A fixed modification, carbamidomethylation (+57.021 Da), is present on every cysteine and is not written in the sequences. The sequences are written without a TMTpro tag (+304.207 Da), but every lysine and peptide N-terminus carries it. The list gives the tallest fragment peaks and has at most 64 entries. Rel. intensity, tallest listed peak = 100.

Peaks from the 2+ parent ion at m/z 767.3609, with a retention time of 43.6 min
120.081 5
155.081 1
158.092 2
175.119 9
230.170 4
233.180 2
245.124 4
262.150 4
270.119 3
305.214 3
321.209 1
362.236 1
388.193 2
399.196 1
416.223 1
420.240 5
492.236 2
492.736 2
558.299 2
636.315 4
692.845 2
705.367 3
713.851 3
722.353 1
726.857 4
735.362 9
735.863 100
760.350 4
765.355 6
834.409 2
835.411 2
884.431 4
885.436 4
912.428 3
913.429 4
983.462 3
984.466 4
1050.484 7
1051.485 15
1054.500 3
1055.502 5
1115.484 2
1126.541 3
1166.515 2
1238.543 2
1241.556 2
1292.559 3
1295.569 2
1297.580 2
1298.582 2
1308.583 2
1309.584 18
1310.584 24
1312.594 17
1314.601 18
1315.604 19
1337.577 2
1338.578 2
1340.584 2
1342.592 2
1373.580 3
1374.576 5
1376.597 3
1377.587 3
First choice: N[Deamidated]SEEFAAAM[Oxidation]SR
Chance of being right: 0.90
Chemical formula: C57[13C]7H101N15[15N]2O24S
Calculated mass: 1532.7102 Da
Explained intensity: 21%
Bond coverage: 8 of 10
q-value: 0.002
Source protein: Apolipoprotein B-100 (APOB, P04114)
Observed mass: 1532.707 Da
Residues whose order the peaks leave open: S2-E3, A8-M9
Peak annotations:
735.362: precursor-CH4SO^2+
175.119: y1
1050.484: y10-CH4SO
765.355: b4
420.240: b1
120.081: imm(F)
245.124: y2-NH3
885.436: a5 isotope
884.431: a5
636.315: b3
262.150: y2
1054.500: b7
912.428: b5
705.367: y7-CH4SO
983.462: b6
305.214: tag ion
158.092: y1-NH3
558.299: y6-CH4SO
834.409: y8-CH4SO
416.223: y4-CH4SO

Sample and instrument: Origin (species): Homo sapiens. Enzyme: trypsin. Acquisition details: instrument Orbitrap Exploris 480, fragmentation HCD.